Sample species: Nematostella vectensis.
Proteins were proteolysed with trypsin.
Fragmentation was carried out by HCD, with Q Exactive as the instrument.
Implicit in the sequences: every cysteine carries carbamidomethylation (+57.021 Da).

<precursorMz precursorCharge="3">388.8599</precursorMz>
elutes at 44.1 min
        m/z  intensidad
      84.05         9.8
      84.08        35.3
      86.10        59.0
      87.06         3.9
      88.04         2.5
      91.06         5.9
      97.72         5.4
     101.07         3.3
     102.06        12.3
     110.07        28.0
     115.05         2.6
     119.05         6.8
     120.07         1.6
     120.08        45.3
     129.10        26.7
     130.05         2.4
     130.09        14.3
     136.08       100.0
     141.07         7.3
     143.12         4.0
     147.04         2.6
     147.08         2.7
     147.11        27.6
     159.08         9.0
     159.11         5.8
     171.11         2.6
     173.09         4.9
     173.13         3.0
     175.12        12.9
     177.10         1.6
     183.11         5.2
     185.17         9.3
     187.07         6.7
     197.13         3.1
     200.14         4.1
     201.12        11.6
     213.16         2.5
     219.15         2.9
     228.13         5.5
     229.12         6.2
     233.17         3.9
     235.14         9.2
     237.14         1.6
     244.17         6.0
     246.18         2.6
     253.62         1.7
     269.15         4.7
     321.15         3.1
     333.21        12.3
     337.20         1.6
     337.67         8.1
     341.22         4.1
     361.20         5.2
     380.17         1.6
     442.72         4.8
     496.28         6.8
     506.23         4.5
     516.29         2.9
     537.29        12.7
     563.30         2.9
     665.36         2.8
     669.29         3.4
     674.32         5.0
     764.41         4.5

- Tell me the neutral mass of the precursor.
  In daltons, 1163.558, from (m/z − 1.00728) × 3.

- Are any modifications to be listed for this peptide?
  Modifications to report: none.

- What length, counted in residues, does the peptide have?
  Peptide length = 9 residues.

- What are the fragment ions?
  y1: 147.11
y2: 246.18
y3: 333.21
y4: 496.28
b4: 506.23
b4++: 253.62
b5: 669.29
y1-H2O: 129.10
y1-NH3: 130.09
imm(K-NH3): 84.08
imm(D): 88.04
imm(F): 120.08
imm(Y): 136.08

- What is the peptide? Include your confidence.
  FKDDYYSVK, 0.98

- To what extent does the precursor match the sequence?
  Since the calculated m/z is 388.8572, the error works out to +6.8 ppm.